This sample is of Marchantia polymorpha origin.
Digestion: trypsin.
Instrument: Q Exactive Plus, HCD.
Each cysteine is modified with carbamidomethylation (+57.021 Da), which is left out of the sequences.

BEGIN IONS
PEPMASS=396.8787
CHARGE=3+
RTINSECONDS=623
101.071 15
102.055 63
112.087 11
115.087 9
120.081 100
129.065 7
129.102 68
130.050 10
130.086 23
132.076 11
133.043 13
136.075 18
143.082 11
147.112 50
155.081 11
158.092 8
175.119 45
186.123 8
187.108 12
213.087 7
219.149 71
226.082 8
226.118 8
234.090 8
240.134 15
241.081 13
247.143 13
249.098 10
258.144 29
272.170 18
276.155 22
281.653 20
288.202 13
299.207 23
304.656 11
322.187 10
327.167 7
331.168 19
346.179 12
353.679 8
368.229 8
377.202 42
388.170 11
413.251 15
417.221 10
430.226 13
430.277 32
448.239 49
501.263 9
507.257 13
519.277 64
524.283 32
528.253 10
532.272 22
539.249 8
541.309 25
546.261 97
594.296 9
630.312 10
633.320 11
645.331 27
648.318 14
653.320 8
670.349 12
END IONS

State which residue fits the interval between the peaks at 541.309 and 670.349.
The interval measures 129.040 and matches glutamate (E), residue mass 129.043.

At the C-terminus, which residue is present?
Lysine [K].

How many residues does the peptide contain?
Its length is 11 residues.

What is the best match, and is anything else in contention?
1. KGLNQEAATEK (near certain)

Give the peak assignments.
immonium Q 101.071, immonium E 102.055, y1-H2O 129.102, y1-NH3 130.086, y1 147.112, b2 186.123, y2-H2O 258.144, y2 276.155, b3 299.207, b6-NH3^2 327.167, y3 377.202, b4 413.251, y4-H2O 430.226, y4 448.239, y5-H2O 501.263, y5 519.277, b5-NH3 524.283, b5 541.309, y6-H2O 630.312, y6 648.318, b6-NH3 653.320, b6 670.349